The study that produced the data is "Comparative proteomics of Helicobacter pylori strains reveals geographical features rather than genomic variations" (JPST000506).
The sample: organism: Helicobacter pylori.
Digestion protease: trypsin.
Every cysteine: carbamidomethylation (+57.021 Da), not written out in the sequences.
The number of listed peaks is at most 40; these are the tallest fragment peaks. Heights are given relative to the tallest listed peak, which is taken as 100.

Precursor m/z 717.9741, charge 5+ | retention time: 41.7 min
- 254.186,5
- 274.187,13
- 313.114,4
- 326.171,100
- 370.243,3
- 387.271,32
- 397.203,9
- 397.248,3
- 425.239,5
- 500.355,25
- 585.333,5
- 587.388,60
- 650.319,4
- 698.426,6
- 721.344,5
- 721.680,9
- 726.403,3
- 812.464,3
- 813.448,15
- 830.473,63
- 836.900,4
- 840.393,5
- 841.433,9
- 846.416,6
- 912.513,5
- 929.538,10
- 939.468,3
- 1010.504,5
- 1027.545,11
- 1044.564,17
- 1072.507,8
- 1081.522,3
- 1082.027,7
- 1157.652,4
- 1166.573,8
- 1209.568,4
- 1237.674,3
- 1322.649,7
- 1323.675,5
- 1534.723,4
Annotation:
274.19 y2
387.27 y3
500.36 y4
587.39 y5
830.47 y7
929.54 y8
1044.56 y9
1157.65 y10
585.33 b5
846.42 b7
1072.51 b9
1209.57 b10
1322.65 b11
1534.72 b13
1081.52 b18(2+)
721.34 b18(3+)
1166.57 b20(2+)
370.24 y3-NH3
698.43 y6-H2O
812.46 y7-H2O
813.45 y7-NH3
912.51 y8-NH3
1027.55 y9-NH3
1237.67 y11-NH3
326.17 LPD internal
397.20 APLD internal
425.24 PLDV internal
721.68 b18(3+)+i
1082.03 b18(2+)+i
Interpretation: RISVECTPEHLPDHYLVDVAPLDVNESILVR (very high)
Mods: only the fixed ones
Monoisotopic mass: 3584.8297 Da
Bond coverage: 16 of 30
Source protein: Large ribosomal subunit protein bL25 (rplY, A0A1V3B3I8)
Precursor neutral mass: 3584.834 Da